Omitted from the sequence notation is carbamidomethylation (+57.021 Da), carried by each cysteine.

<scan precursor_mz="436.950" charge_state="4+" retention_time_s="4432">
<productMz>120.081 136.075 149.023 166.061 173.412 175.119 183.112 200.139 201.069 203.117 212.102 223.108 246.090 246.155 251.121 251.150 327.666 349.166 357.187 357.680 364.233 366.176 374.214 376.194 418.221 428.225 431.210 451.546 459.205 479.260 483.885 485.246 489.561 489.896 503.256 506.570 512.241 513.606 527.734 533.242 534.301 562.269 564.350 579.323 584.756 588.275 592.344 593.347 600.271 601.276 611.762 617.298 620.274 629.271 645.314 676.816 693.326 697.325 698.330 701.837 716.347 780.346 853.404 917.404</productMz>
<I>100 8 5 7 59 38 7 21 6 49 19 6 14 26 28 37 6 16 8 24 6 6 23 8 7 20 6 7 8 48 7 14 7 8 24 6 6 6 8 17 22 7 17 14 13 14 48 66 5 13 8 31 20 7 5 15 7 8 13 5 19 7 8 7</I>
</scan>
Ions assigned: y1 (175.12) | y3 (376.19) | y4 (562.27) | y6 (780.35) | y7 (917.40) | y7^2 (459.21) | y8^2 (527.73) | y9^2 (584.76) | y10^2 (620.27) | y11^2 (676.82) | y11^3 (451.55) | y12^3 (489.56) | y13^3 (533.24) | y5-CH4SO (645.31) | y6-CH4SO (716.35) | y7-CH4SO (853.40) | y10-CH4SO^2 (588.28) | y10-NH3^2 (611.76) | a2 (251.12) | imm. F (120.08) | y12^3+i (489.90)
Call: FMNLANHHAM(ox)WNSR - near certain
Modified residues: oxidation on M10
Elemental formula: C75H109N25O20S2
Matched intensity: 32%
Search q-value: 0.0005
Source protein: Proteasome adapter and scaffold protein ECM29 (ECPAS, Q5VYK3)
Position in protein: 1085-1098
Precursor neutral mass: 1743.771 Da
Probably mixed in: IHIDLPNEQAR (3+, m/z 435.90): y2 (246.16) | b2 (251.15) | b3 (364.23) | y3 (374.21) | b4 (479.26) | y4 (503.26) | b5 (592.34) | y5 (617.30)

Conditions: This sample is of Homo sapiens origin. Experimental condition: material: cells; extract: tryptic digest, VVA lectin enrichment (Tn glycopeptides). Digestion was done with trypsin. Instrument used: Orbitrap Fusion. Fragmentation used: HCD.